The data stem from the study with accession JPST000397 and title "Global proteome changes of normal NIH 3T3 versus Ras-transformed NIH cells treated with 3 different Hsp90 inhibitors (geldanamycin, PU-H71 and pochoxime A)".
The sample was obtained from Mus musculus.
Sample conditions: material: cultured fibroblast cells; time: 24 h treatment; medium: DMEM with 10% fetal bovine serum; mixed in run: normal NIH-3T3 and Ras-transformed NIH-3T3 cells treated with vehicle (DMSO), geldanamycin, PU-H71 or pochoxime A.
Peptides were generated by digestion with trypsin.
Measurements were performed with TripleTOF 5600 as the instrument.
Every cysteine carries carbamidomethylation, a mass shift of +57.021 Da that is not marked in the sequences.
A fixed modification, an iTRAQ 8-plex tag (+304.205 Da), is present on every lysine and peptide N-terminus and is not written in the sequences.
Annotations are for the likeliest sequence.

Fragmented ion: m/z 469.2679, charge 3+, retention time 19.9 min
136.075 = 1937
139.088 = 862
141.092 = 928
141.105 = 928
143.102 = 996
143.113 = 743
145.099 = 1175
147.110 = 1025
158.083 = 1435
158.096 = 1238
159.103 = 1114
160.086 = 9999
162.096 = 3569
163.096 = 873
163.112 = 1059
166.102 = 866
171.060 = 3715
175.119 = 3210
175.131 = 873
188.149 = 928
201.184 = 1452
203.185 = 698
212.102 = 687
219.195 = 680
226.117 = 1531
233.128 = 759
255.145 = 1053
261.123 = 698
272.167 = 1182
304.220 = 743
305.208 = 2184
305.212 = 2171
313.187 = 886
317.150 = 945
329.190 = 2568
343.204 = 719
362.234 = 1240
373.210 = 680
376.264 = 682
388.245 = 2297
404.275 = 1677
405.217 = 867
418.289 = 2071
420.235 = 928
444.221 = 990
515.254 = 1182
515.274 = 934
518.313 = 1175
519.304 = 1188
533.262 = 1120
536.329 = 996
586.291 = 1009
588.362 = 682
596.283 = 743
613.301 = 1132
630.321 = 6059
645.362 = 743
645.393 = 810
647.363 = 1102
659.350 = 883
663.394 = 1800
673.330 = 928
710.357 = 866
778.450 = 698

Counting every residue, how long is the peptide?
10 amino acid residues.

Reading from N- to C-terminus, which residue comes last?
Arginine, written R.

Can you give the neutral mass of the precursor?
From (m/z − 1.00728) × 3 we get 1404.782 Da.

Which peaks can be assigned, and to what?
| m/z | ion |
|---|---|
| 175.119 | y1 +R |
| 405.217 | y3 +TE |
| 533.262 | y4 +Q |
| 630.321 | y5 +P |
| 418.289 | b1 +I |
| 663.394 | b4 +TSG |
| 515.254 | y4-H2O |
| 613.301 | y5-NH3 |
| 588.362 | b3-H2O |
| 645.393 | b4-H2O |
| 305.212 | intact tag |

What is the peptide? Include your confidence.
ITSGIPQTER
Confidence: 99%

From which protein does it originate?
SAP domain-containing ribonucleoprotein (Sarnp, Q9D1J3), residues 93 to 102.

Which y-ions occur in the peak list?
y1, y3, y4 and y5.